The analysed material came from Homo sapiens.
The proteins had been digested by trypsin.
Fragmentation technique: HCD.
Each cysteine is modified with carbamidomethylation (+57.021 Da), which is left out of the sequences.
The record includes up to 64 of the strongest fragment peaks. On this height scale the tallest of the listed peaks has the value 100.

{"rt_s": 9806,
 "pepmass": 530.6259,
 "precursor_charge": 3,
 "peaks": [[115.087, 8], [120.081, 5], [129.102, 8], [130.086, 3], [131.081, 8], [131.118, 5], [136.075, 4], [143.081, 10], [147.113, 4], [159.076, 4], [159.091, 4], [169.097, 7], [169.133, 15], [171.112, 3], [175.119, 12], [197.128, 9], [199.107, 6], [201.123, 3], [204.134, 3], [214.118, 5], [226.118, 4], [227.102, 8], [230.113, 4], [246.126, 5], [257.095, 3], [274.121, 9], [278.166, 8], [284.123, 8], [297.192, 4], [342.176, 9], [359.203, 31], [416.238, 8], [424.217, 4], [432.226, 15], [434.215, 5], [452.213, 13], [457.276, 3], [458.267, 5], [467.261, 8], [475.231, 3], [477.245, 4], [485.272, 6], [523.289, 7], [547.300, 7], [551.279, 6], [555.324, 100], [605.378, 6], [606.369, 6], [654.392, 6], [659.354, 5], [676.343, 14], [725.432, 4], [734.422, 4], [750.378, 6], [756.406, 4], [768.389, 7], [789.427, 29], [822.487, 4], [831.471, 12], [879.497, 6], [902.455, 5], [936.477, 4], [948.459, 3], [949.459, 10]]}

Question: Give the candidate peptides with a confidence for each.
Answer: AAATGLPEGPAVPVPSR
Estimated probability: 99%

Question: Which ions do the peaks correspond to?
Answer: y5 555.324; y3 359.203; internal-VP-CO 169.133; internal-PEGPA 452.213; y1 175.119; b2 143.081; y3-NH3 342.176; internal-VP 197.128; internal-PEG 284.123; internal-TG-CO 131.081; b6-H2O 467.261; y5²⁺ 278.166; internal-PE 227.102; a2 115.087; b9 768.389; internal-PA 169.097; internal-PEGPAV 551.279; b9-H2O 750.378; b6 485.272; y9 879.497; y6 654.392; internal-PE-CO 199.107; y4 458.267; b3 214.118; internal-TG 159.076; y8 822.487; internal-GPA 226.118; b11 936.477; y7 725.432; internal-ATG 230.113; a6 457.276; internal-GL 171.112

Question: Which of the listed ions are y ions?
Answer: y1, y3, y4, y5, y6, y7, y8 and y9.

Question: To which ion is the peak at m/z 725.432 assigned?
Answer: Ion: y7. m/z: 725.432. Corresponds to the last 7 residues (AVPVPSR), charge 1+.

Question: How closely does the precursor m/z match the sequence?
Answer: -0.9 ppm, based on a calculated m/z of 530.6264.

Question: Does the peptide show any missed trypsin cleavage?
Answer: Zero missed sites.